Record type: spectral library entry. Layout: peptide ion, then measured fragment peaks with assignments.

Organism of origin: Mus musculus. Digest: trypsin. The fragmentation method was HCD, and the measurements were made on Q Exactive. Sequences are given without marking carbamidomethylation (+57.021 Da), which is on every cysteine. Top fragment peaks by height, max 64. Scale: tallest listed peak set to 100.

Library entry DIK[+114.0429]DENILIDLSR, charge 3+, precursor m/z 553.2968
115.0863	3	?
120.0811	23	?
125.9737	3	?
128.1072	6	?
129.1022	16	?
136.0753	24	?
145.0631	3	?
159.0918	20	?
173.1284	100	?
175.1189	18	y1
199.1805	11	int(IL-CO)
201.1235	48	a2
227.1748	5	int(IL)
229.1180	4	b2
245.1247	5	y2-NH3
246.6307	5	?
249.1604	4	?
251.1507	3	?
253.0941	4	?
262.1525	4	y2
290.1344	4	?
375.2354	28	y3
440.2793	4	?
475.2305	4	?
490.2620	56	y4
492.2578	30	?
503.7472	7	?
512.7548	5	?
561.2620	4	?
601.2593	7	int(K[+114.0429]DEN)
603.3453	71	y5
639.3259	12	?
714.3467	12	?
716.4285	49	y6
720.3187	17	?
728.8287	18	?
731.6462	6	?
786.3939	13	?
812.3472	6	b6-NH3
829.3697	17	b6
887.4427	17	?
942.4512	13	b7
1024.4955	6	?
1139.5317	12	?
Assignment confidence: near certain, 99%